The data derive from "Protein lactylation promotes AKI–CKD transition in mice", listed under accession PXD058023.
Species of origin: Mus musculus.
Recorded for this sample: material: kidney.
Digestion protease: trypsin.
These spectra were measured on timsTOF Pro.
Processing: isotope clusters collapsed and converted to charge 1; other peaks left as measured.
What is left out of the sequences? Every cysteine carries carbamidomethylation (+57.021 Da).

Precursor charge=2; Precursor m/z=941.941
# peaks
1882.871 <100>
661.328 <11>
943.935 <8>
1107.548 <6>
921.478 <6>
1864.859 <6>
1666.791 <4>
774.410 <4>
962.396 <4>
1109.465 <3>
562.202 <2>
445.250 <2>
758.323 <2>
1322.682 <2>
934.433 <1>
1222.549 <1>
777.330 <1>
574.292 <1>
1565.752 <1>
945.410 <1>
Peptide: TDTEDK(hib)GEFLSEGGGVR, 90%
Modifications: hydroxyisobutyrylation on K6
Calculated mass: 1881.8592 Da
Bonds covered: 9 of 16
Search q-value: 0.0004
Observed mass: 1881.867 Da
Peptide ends: one end was not made by the enzyme
Order not fixed by the main ion series: T1-D2, E4-D5, G7-E8, G13-R17
Peaks accounted for: 445.25 (y5); 562.20 (b5); 574.29 (y6); 661.33 (y7); 758.32 (b6-H2O); 774.41 (y8); 921.48 (y9); 962.40 (b8); 1107.55 (y11); 1109.47 (b9); 1222.55 (b10); 1565.75 (y14); 1666.79 (y15); 1882.87 (precursor)